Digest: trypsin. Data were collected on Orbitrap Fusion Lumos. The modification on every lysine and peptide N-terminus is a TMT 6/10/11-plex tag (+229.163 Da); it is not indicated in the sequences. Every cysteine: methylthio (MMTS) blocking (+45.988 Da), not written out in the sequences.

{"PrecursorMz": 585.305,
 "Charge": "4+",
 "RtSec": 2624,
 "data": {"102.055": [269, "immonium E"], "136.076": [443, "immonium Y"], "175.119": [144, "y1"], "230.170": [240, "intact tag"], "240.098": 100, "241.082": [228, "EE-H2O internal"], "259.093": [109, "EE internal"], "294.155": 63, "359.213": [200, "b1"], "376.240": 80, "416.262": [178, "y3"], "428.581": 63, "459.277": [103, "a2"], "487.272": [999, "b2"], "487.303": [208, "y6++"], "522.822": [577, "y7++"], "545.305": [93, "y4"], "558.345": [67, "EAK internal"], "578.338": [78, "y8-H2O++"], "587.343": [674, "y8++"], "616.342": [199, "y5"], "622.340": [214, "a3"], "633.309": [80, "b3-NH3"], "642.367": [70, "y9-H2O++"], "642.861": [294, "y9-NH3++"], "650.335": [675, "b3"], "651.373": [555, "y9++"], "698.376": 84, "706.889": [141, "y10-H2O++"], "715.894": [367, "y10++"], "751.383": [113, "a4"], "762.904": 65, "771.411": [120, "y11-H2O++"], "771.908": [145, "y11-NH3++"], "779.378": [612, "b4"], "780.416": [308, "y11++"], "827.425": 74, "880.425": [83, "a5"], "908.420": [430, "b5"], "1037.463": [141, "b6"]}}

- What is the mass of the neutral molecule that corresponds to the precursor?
  In daltons, 2337.191, from (m/z − 1.00728) × 4.

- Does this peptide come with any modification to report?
  No, none.

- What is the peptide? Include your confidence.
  {"EQYEEEQEAKAELQR": 0.99}

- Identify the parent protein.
  Myosin-4 (Myh4, Q5SX39), residues 1349 to 1363 (shared; other genes: 1).

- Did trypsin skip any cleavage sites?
  1 in total, after K10.